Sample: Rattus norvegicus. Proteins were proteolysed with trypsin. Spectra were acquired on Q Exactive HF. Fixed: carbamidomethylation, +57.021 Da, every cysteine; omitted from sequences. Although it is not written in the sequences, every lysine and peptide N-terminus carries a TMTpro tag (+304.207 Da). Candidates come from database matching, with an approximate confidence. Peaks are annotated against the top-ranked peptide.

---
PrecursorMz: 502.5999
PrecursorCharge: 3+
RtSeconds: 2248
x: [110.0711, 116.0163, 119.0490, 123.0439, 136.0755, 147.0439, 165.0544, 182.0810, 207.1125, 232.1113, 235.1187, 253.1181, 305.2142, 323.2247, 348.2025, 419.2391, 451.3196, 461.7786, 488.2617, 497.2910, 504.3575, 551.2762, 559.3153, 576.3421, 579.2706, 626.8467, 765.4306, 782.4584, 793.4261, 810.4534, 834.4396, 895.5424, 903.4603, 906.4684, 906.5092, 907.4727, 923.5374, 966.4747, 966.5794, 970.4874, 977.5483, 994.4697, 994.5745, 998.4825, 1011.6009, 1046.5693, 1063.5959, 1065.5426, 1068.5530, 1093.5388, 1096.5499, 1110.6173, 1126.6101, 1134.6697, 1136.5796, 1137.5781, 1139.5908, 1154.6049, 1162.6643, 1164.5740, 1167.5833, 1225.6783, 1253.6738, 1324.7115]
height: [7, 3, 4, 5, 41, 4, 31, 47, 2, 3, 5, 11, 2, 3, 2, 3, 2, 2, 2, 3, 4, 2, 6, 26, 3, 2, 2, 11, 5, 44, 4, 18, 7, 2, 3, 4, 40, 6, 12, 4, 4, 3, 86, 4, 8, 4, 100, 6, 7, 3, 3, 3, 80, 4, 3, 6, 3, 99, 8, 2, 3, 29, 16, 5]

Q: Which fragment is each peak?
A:
- 110.0711: imm(H)
- 136.0755: imm(Y)
- 182.0810: y1
- 235.1187: int PH
- 253.1181: y2
- 305.2142: tag ion
- 348.2025: int PHL
- 419.2391: int PHLA
- 559.3153: b2-NH3
- 576.3421: b2
- 579.2706: int PHLAC
- 782.4584: a4
- 793.4261: b4-NH3
- 810.4534: b4
- 895.5424: a5
- 906.5092: b5-NH3
- 923.5374: b5
- 966.5794: a6
- 977.5483: b6-NH3
- 994.5745: b6
- 1126.6101: a7
- 1137.5781: b7-NH3
- 1154.6049: b7
- 1225.6783: a8
- 1253.6738: b8
- 1324.7115: b9

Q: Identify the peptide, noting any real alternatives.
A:
- RDPHLACVAY (prob. 99%)